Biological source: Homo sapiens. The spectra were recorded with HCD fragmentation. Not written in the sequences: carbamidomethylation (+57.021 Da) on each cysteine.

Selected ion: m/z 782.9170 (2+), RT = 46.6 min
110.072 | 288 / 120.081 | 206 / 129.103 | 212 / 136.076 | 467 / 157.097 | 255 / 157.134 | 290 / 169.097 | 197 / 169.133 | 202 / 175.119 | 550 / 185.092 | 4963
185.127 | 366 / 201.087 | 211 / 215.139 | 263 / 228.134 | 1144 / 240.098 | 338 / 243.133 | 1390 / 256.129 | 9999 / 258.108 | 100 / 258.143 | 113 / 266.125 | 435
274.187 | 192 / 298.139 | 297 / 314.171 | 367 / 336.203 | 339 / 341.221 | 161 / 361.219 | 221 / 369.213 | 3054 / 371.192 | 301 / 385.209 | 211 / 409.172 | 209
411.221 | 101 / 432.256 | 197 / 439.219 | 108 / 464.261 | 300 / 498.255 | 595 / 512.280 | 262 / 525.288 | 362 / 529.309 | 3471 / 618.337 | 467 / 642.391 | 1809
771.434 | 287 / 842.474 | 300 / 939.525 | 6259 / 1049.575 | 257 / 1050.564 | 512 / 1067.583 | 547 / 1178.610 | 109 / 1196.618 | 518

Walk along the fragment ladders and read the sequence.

The precursor at m/z 782.9170, charge 2+, has a neutral mass of 1563.819 Da.

Here is the y series, read from the C-terminus and starting from water plus a proton (19.018):
y1 175.119: +156.101 = R
y2 274.187: +99.068 = V
y3 361.219: +87.032 = S
y4 432.256: +71.037 = A
y5 529.309: +97.053 = P
y6 642.391: +113.082 = L/I
y7 771.434: +129.043 = E
y8 842.474: +71.040 = A
y9 939.525: +97.051 = P
y10 1067.583: +128.058 = Q
y11 1196.618: +129.035 = E
Gap from the last y ion to MH+: 368.21 = a gap (residues unknown)

b series (read from the N-terminus; start 1.007, a proton):
b2 185.092: +184.085 = tentatively P + S, order unknown
b3 256.129: +71.037 = A
b4 369.213: +113.084 = L/I
b5 498.255: +129.042 = E

Sequence with mass gaps: {184.085}ALEQPAELPASVR. I and L are not distinguished.

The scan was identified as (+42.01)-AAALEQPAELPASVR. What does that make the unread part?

- (+42.01)-AA: calculated 184.085, observed 184.085
The peptide's calculated mass is 1563.826 Da.

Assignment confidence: firm, 99%
Marked peaks: 157.097 is a2 | 157.134 is AL-CO internal | 169.097 is PA internal | 175.119 is y1 | 185.092 is b2 | 185.127 is AL internal | 201.087 is AE internal | 215.139 is LE-CO internal | 228.134 is a3 | 240.098 is EQ-H2O internal | 243.133 is LE internal | 256.129 is b3 | 258.108 is EQ internal | 258.143 is ASV internal | 274.187 is y2 | 298.139 is PAE internal | 314.171 is ALE internal | 341.221 is a4 | 361.219 is y3 | 369.213 is b4 | 371.192 is LEQ internal | 385.209 is AALE internal | 411.221 is PAEL internal | 432.256 is y4 | 498.255 is b5 | 512.280 is y5-NH3 | 525.288 is y10-H2O²⁺ | 529.309 is y5 | 642.391 is y6 | 771.434 is y7 | 842.474 is y8 | 939.525 is y9 | 1049.575 is y10-H2O | 1050.564 is y10-NH3 | 1067.583 is y10 | 1178.610 is y11-H2O | 1196.618 is y11